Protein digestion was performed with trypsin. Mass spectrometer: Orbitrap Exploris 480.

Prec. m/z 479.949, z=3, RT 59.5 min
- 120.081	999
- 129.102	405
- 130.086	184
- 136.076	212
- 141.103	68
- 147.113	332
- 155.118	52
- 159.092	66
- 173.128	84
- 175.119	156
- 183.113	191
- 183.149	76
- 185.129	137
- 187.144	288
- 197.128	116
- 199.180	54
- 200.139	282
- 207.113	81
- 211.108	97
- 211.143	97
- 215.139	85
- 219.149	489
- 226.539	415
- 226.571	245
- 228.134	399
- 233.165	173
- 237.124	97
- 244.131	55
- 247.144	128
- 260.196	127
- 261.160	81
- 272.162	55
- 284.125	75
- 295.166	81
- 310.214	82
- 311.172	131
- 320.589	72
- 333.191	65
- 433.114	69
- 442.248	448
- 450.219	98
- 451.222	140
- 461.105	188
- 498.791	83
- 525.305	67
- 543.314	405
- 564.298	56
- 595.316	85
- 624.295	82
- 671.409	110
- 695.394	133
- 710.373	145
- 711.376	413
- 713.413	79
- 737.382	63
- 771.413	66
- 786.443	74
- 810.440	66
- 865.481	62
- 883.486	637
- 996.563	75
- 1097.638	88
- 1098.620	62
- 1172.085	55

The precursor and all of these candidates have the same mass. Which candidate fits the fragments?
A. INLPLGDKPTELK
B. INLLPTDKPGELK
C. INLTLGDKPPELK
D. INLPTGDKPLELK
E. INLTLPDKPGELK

E fits best. Matching the b and y ions to the spectrum gives 5 for A, 9 for B, 9 for C, 6 for D and 13 for E.

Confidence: 0.99
Identified fragments:
883.49: y8
442.25: y8^2
543.31: y5
129.10: y1-H2O
228.13: b2
147.11: y1
200.14: a2
130.09: y1-NH3
260.20: y2
671.41: y6
211.11: b2-NH3
1097.64: y10
498.79: y9^2
624.30: internal PDKPGE
996.56: y9
284.13: internal PGE
786.44: y7
525.31: b10^2
865.48: y8-H2O
272.16: y5^2